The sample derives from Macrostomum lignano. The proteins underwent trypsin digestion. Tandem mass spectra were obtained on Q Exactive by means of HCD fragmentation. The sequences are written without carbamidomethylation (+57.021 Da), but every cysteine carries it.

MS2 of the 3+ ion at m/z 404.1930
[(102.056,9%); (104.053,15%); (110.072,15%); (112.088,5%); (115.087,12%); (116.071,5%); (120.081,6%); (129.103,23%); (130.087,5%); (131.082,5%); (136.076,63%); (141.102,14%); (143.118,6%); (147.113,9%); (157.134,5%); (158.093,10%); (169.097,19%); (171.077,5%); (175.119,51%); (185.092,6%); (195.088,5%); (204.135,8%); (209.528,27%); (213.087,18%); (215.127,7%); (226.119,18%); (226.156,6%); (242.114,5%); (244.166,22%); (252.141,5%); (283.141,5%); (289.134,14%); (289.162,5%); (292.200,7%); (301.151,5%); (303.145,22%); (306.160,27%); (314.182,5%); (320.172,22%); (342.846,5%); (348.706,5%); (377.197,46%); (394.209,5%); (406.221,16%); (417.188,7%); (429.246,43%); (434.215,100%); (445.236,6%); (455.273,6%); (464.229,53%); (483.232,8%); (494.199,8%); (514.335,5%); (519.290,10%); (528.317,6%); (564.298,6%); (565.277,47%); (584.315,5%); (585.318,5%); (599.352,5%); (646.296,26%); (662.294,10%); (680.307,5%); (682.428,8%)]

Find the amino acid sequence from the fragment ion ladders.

Since the precursor at m/z 404.1930 has charge 3+, its neutral mass is 1209.557 Da.

y ladder as read from the C-terminus, with water plus a proton (19.018) as the base:
y1 175.119: +156.101 = R
y2 306.160: +131.041 = M
y3 377.197: +71.037 = A
y4 464.229: +87.032 = S
y5 565.277: +101.048 = T
y6 680.307: +115.030 = D
Last y -> MH+ (whole peptide): 530.26 = a gap that this step does not resolve

Beginning at a proton (1.007), read the b ions from the N-terminus:
b2 320.172: +319.165 = a gap, perhaps R + Y
b3 434.215: +114.043 = N
b5 646.296: +212.081 = a gap, perhaps D + P

From b 434.215, y 680.307 and the neutral mass: 97.05 = P

Together the steps give (319.165 Da)NPDTSAMR, with each open stretch written as its mass.

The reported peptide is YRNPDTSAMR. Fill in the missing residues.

319.165 = YR (calculated 319.164)
The whole peptide comes to 1209.556 Da, against 1209.557 measured.

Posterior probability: 99%
Labelled peaks: 175.12 is y1 +R, 306.16 is y2 +M, 377.20 is y3 +A, 464.23 is y4 +S, 565.28 is y5 +T, 283.14 is y5++, 680.31 is y6 +D, 320.17 is b2 +YR, 434.22 is b3 +N, 646.30 is b5 +PD, 158.09 is y1-NH3, 289.13 is y2-NH3, 662.29 is y6-H2O, 303.15 is b2-NH3, 417.19 is b3-NH3, 406.22 is a3, 185.09 is int PD-CO, 213.09 is int PD, 483.23 is int RNPD, 104.05 is M immonium, 112.09 is R-NH3 immonium, 136.08 is Y immonium
Probably mixed in: KKGSLPAVPQGK/3 at m/z 403.92, with 147.11 is y1, 204.14 is y2, 429.25 is y4, 514.34 is b5, 528.32 is y5, 599.35 is y6, 682.43 is b7